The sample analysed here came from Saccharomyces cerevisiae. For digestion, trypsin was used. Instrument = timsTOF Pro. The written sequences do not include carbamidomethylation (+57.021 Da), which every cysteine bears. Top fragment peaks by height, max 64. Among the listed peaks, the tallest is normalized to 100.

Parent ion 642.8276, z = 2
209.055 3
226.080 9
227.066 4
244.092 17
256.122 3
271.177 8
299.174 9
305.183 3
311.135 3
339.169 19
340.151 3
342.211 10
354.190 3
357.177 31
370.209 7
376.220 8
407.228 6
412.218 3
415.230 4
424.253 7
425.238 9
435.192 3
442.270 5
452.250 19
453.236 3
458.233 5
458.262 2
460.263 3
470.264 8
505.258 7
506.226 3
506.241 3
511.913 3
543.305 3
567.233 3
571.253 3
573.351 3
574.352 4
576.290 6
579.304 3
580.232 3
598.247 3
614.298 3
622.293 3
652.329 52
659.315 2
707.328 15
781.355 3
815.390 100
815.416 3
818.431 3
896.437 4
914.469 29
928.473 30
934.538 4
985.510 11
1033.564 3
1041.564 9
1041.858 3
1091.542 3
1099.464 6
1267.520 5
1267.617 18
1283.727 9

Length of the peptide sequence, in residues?
It contains 11 residues.

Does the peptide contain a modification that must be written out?
None.

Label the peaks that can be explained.
226.080 → b2-18
227.066 → b2-17
244.092 → b2
305.183 → y3
339.169 → b3-18
340.151 → b3-17
357.177 → b3
376.220 → y4
452.250 → b4-18
453.236 → b4-17
470.264 → b4
505.258 → y5
652.329 → y6
815.390 → y7
928.473 → y8
1041.564 → y9

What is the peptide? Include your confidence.
ENLLYFEASAK
ID confidence: 99%
Other contenders: -

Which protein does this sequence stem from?
GTP-binding protein YPT53 (YPT53, P36019), residues 153 to 163.

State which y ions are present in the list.
y3, y4, y5, y6, y7, y8 and y9.